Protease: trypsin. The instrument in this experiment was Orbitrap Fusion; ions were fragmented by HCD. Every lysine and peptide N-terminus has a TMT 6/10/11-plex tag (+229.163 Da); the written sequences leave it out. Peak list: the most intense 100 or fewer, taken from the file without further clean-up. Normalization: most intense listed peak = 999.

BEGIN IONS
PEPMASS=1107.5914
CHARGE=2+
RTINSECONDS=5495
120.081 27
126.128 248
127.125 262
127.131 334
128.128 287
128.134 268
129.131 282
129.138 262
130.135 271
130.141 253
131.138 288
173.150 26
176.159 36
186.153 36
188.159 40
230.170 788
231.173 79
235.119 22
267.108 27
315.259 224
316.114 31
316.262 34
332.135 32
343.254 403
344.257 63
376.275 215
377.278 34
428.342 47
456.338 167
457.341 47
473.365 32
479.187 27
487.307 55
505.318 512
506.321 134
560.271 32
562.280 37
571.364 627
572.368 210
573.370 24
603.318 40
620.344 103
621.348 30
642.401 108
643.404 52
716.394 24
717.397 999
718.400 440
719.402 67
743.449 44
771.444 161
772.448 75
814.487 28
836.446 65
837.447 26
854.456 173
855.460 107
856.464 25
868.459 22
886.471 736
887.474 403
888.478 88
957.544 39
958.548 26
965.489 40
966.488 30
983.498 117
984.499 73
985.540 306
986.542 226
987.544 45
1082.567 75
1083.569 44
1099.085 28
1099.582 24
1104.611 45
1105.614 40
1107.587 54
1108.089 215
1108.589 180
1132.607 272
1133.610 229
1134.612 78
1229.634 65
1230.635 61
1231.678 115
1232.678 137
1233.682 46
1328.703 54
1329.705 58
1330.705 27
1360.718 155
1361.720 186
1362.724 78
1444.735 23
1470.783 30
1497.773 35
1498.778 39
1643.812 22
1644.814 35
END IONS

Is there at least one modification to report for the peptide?
Nope.

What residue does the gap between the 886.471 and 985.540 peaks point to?
A gap of 99.069 fits valine (V), residue mass 99.068.

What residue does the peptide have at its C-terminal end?
Lysine, i.e. K.

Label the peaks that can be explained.
376.275 y1 +K, 505.318 y2 +E, 620.344 y3 +D, 717.397 y4 +P, 854.456 y5 +H, 983.498 y6 +E, 1082.567 y7 +V, 1229.634 y8 +F, 1328.703 y9 +V, 1643.812 y12 +AED, 343.254 b1 +L, 456.338 b2 +L, 571.364 b3 +D, 642.401 b4 +A, 771.444 b5 +E, 886.471 b6 +D, 985.540 b7 +V, 1132.607 b8 +F, 1231.678 b9 +V, 1360.718 b10 +E, 1497.773 b11 +H, 487.307 y2-H2O, 603.318 y3-NH3, 836.446 y5-H2O, 965.489 y6-H2O, 868.459 b6-H2O, 315.259 a1, 428.342 a2, 743.449 a5, 957.544 a7, 1104.611 a8, 1107.587 p²⁺, 235.119 internal HP, 267.108 internal EH, 316.114 internal DAE, 479.187 internal EHPD, 120.081 imm(F), 230.170 cleaved tag, 126.128 reporter ion, 127.125 reporter ion, 127.131 reporter ion, 128.128 reporter ion, 128.134 reporter ion, 129.131 reporter ion, 129.138 reporter ion, 130.135 reporter ion, 130.141 reporter ion, 131.138 reporter ion, 231.173 cleaved tag M+1, 316.262 a1 M+1, 344.257 b1 M+1, 377.278 y1 M+1, 457.341 b2 M+1, 506.321 y2 M+1, 572.368 b3 M+1, 573.370 b3 M+2, 621.348 y3 M+1, 643.404 b4 M+1, 718.400 y4 M+1, 719.402 y4 M+2, 772.448 b5 M+1, 837.447 y5-H2O M+1, 855.460 y5 M+1, 856.464 y5 M+2, 887.474 b6 M+1, 888.478 b6 M+2, 958.548 a7 M+1, 966.488 y6-H2O M+1, 984.499 y6 M+1, 986.542 b7 M+1, 987.544 b7 M+2, 1083.569 y7 M+1, 1105.614 a8 M+1, 1133.610 b8 M+1, 1134.612 b8 M+2, 1230.635 y8 M+1, 1232.678 b9 M+1, 1233.682 b9 M+2, 1329.705 y9 M+1, 1330.705 y9 M+2, 1361.720 b10 M+1, 1362.724 b10 M+2, 1498.778 b11 M+1, 1644.814 y12 M+1

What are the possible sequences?
LLDAEDVFVEHPDEK, confident, 99%

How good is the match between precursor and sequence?
The theoretical m/z is 1107.5884, which gives an error of +2.7 ppm.